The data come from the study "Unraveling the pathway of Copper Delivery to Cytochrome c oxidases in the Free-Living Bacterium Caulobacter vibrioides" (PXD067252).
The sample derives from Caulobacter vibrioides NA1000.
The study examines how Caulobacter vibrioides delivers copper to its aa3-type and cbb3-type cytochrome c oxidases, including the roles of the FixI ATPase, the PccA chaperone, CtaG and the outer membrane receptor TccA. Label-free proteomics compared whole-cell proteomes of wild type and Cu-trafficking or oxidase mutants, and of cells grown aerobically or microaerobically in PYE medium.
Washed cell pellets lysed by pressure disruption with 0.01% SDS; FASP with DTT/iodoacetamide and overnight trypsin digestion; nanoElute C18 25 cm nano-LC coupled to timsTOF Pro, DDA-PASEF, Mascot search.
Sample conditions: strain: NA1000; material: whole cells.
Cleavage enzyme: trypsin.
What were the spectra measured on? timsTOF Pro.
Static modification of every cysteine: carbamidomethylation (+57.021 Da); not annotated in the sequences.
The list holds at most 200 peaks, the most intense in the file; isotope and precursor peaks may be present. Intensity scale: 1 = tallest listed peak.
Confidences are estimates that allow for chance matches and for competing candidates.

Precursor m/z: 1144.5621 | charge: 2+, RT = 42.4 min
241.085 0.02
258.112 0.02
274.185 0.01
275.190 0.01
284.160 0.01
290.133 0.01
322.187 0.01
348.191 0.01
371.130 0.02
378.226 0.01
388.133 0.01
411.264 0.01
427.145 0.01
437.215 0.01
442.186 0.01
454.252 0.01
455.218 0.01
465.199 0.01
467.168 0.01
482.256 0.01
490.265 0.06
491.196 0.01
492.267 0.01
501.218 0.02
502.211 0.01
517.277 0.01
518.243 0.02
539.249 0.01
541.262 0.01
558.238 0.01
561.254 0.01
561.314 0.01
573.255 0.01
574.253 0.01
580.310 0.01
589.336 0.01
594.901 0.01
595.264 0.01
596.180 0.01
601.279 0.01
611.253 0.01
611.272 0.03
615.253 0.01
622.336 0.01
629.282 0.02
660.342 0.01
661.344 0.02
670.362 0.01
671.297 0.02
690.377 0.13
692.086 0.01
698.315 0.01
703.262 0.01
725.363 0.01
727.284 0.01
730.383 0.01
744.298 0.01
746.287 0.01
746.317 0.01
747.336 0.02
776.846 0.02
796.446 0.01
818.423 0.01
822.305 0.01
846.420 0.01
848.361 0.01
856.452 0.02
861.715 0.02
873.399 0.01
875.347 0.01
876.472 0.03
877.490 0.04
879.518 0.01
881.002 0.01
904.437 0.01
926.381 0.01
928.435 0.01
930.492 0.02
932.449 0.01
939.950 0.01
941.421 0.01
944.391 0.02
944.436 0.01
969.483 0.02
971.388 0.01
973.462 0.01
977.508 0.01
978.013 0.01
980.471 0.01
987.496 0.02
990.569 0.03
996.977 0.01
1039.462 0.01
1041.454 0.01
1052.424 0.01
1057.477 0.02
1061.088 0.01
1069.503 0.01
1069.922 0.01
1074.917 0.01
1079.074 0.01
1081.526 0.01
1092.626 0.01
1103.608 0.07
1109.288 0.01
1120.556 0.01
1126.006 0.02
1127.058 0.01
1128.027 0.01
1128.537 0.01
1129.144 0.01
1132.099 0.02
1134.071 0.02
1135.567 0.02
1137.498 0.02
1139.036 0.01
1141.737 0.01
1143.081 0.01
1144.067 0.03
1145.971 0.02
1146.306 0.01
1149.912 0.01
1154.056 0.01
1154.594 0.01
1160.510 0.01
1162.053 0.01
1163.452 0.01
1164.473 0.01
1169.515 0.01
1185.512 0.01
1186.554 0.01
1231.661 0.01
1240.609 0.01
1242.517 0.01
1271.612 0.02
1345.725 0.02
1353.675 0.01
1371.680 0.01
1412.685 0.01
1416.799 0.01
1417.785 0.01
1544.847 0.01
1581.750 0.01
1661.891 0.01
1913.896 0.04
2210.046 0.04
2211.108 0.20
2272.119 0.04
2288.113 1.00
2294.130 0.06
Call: EEELQDEALQNISVTVSEVR
Conf.: 99%
Other contenders: none in contention
Molecular formula: C95H158N26O39; Monoisotopic mass: 2287.1179 Da; Cleavages seen: 12 of 19; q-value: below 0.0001; From protein: Ribosome-binding factor A (rbfA, B8GWZ3); Protein's organism: Caulobacter vibrioides; Neutral mass: 2287.110 Da; Order not fixed by the main ion series: E7-A8, N11-I12, S13-V14, S17-E18, V19-R20
Peak identities:
274.185  y2
490.265  y4
589.336  y5
690.377  y6
876.472  y8
1103.608  y10
1231.661  y11
1544.847  y14
388.133  b3
501.218  b4
629.282  b5
744.298  b6
944.391  b8
1057.477  b9
1185.512  b10
1412.685  b12
241.085  b2-H2O
611.272  b5-H2O
727.284  b6-NH3
926.381  b8-H2O
1039.462  b9-H2O
1581.750  b14-NH3
1135.567  parent-H2O^2